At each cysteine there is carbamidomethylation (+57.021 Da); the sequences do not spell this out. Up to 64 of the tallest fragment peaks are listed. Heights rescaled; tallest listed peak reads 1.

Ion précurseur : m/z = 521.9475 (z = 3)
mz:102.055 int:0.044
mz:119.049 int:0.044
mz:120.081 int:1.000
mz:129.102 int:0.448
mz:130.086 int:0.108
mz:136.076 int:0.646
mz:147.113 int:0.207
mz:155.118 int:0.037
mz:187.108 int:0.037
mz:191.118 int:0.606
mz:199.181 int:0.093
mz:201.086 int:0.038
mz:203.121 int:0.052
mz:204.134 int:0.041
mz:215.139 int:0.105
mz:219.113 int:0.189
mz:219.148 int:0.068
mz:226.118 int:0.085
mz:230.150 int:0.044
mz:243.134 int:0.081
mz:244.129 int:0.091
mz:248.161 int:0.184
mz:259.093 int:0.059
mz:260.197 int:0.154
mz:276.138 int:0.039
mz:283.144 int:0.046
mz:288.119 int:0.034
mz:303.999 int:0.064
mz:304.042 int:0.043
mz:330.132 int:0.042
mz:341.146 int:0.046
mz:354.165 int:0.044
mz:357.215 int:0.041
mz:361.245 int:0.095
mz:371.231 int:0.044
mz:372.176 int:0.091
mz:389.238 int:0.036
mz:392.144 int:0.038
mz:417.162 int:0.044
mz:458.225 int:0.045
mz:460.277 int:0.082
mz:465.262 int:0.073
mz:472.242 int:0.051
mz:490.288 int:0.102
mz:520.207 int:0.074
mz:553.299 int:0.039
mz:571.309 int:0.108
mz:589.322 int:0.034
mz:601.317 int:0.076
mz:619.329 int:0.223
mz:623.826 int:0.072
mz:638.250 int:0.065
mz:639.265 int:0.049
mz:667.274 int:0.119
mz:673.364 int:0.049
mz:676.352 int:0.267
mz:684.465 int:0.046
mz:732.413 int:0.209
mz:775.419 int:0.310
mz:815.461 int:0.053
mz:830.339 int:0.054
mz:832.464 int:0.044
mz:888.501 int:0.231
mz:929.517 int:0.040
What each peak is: immonium E at 102.055, immonium F at 120.081, y1-H2O at 129.102, y1-NH3 at 130.086, y1 at 147.113, internal VS at 187.108, a2 at 191.118, internal EA at 201.086, internal EL-CO at 215.139, b2 at 219.113, internal EL at 243.134, internal DK at 244.129, y2 at 260.197, internal SEA at 288.119, internal VDD at 330.132, internal DKL at 357.215, y3-H2O at 371.231, y3 at 389.238, internal SEAE at 417.162, internal VDDK at 458.225, y4 at 460.277, internal DDKL at 472.242, y5-H2O at 571.309, y5 at 589.322, y11^2 at 623.826, y12^2 at 673.364, y6 at 676.352, y7 at 775.419, y8 at 888.501
Ranked matches:
1) AFVDDKLVSEAELK (prob. 99%)
Mods: none | Theoretical neutral mass: 1562.8192 Da | Cleavages seen: 10 of 13 | From protein: 3-hydroxyacyl-[acyl-carrier-protein] dehydratase FabZ (fabZ, A0AAI8MQE6) | Location: 142-155 | Taxon: Helicobacter cinaedi | Observed mass: 1562.821 Da
Apparently also in the isolation window: M(ox)KEDFYLEELTK, charge 3, m/z 521.25; its peaks: y2 at 248.161, b2 at 276.138, y3 at 361.245, y4 at 490.288, b4 at 520.207, y5 at 619.329, b5 at 667.274, y6 at 732.413, b6 at 830.339

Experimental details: Organism(s): Helicobacter cinaedi CCUG 18818 = ATCC BAA-847. Recorded for this sample: strain: ATCC BAA-847. The proteins underwent trypsin digestion. Run on Q Exactive HF.